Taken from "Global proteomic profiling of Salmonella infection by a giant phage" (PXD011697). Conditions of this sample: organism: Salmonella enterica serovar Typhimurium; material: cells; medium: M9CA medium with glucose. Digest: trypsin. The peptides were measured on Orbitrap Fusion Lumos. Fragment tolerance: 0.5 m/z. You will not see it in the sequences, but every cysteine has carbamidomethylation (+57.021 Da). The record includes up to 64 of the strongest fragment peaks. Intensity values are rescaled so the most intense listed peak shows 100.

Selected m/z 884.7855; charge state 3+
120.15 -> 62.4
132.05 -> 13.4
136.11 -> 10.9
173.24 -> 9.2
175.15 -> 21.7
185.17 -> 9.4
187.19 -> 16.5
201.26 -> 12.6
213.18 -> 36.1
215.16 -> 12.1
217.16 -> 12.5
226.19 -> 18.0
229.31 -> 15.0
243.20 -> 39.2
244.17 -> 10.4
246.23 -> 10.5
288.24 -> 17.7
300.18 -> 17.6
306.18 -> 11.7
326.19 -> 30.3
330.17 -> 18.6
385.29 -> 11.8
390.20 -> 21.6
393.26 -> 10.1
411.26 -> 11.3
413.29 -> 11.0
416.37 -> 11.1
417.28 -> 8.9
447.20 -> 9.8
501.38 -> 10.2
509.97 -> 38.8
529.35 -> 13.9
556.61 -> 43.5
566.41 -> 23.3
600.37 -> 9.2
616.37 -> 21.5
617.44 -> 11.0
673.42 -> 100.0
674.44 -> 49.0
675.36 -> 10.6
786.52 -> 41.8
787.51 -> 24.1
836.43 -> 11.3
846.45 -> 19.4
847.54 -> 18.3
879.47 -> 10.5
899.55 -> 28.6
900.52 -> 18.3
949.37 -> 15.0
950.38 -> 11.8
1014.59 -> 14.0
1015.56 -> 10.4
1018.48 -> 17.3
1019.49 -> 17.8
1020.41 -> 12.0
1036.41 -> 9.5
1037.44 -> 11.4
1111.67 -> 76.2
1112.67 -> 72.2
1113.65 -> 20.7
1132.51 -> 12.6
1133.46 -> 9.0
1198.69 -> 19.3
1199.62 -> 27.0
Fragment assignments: 175.15 -> y1 | 288.24 -> y2 | 416.37 -> y3 | 529.35 -> y4 | 616.37 -> y5 | 673.42 -> y6 | 786.52 -> y7 | 899.55 -> y8 | 1014.59 -> y9 | 1111.67 -> y10 | 556.61 -> y10 2+ | 1198.69 -> y11 | 243.20 -> b2 | 390.20 -> b3 | 447.20 -> b4 | 836.43 -> b7 | 949.37 -> b8 | 1036.41 -> b9 | 1018.48 -> b9-H2O | 215.16 -> a2 | 1019.49 -> b9-NH3 or b19 2+ | 1132.51 -> b10-NH3 or y21 2+ | 120.15 -> imm F | 617.44 -> y5 isotope | 674.44 -> y6 isotope | 787.51 -> y7 isotope | 900.52 -> y8 isotope | 1015.56 -> y9 isotope
Top hit: NQFGGW[+31.9898]NLSLFSASPDLLGSLQLR
How sure: 85%
Modifications: dioxidation on W6 | Molecular formula: C119H182N32O37 | Theoretical neutral mass: 2651.3344 Da | Matched intensity: 55% | Backbone bonds with an ion: 17 of 23 | Observed mass: 2651.335 Da